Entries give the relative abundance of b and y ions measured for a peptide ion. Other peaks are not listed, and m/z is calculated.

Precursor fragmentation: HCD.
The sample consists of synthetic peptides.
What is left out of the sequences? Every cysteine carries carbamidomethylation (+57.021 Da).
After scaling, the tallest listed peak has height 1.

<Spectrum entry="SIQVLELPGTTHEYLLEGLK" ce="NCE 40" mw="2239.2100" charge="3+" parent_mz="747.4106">
<MZ>147.113 159.113 201.123 260.197 317.218 329.182 428.250 446.261 551.301 559.345 601.824 652.348 672.429 680.859 729.385 785.927 835.492 964.535 1101.594 1457.763</MZ>
<intensity>0.770 0.092 1.000 0.192 0.478 0.887 0.255 0.264 0.129 0.193 0.053 0.073 0.067 0.080 0.662 0.058 0.237 0.185 0.193 0.268</intensity>
<annotation>"y1" "y3++" "b2" "y2" "y3" "b3" "b4" "y4" "y9++" "y5" "y10++" "y11++" "y6" "y12++" "y13++" "y14++" "y7" "y8" "y9" "y13"</annotation>
</Spectrum>

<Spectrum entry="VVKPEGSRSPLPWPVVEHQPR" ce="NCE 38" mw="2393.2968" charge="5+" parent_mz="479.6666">
<MZ>136.589 175.119 199.144 269.148 272.172 314.179 321.179 327.239 333.670 346.529 349.198 383.204 383.205 400.230 415.556 424.292 427.248 432.738 453.251 470.764 481.264 519.291 537.289 574.304 575.833 624.359 666.332 708.385 717.399 765.400 864.469 921.492 961.521 986.013 1147.601 1150.658 1244.653</MZ>
<intensity>0.008 0.266 0.259 0.281 0.642 0.094 0.070 0.021 0.087 0.030 0.012 0.538 0.538 0.391 0.011 0.012 0.056 0.243 0.012 0.266 0.688 0.047 0.863 0.030 0.405 0.031 0.652 0.015 0.028 1.000 0.305 0.059 0.595 0.011 0.031 0.027 0.036</intensity>
<annotation>"y2++" "y1" "b2" "y4++" "y2" "b9+++" "y8+++" "b3" "y5++" "b10+++" "b7++" "y6++" "y9+++" "y3" "y10+++" "b4" "b8++" "y7++" "y11+++" "b9++" "y8++" "b10++" "y4" "y9++" "b11++" "b12++" "y5" "b19+++" "b13++" "y6" "y7" "y16++" "y8" "y17++" "y9" "b11" "y10"</annotation>
</Spectrum>

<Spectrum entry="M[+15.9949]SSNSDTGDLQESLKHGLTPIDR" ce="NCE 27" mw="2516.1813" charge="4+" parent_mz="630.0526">
<MZ>175.119 235.075 250.645 322.107 436.150 454.751 498.607 500.283 523.182 536.302 574.644 575.341 593.651 601.330 618.857 627.334 638.209 665.676 683.378 694.687 732.701 747.407 761.712 771.436 803.949 861.463 889.973 908.495 911.305 940.497 998.011 1041.527 1098.548</MZ>
<intensity>0.286 0.561 0.142 0.071 0.083 0.126 0.165 0.550 0.096 0.193 0.107 0.232 0.295 0.220 0.440 0.561 0.196 0.255 1.000 0.447 0.369 0.868 0.652 0.191 0.382 0.183 0.338 0.087 0.351 0.202 0.094 0.092 0.115</intensity>
<annotation>"y1" "b2" "y4++" "b3" "b4" "y8++" "y13+++" "y4" "b5" "y14+++" "y15+++" "y10++" "y16+++" "y5" "y11++" "y17+++" "b6" "y18+++" "y12++" "y19+++" "y20+++" "y13++" "y21+++" "y7" "y14++" "y15++" "y16++" "y8" "b9" "y17++" "y18++" "y19++" "y20++"</annotation>
</Spectrum>

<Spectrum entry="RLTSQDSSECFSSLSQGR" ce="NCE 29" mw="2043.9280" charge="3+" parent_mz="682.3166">
<MZ>175.119 232.140 360.199 371.240 447.231 560.315 647.347 701.358 734.379 788.390 875.422 881.448 1004.464 1041.478 1164.495</MZ>
<intensity>0.253 0.134 0.170 0.125 0.496 0.208 0.501 0.224 1.000 0.255 0.203 0.342 0.412 0.269 0.306</intensity>
<annotation>"y1" "y2" "y3" "b3" "y4" "y5" "y6" "b6" "y7" "b7" "b8" "y8" "b9" "y9" "b10"</annotation>
</Spectrum>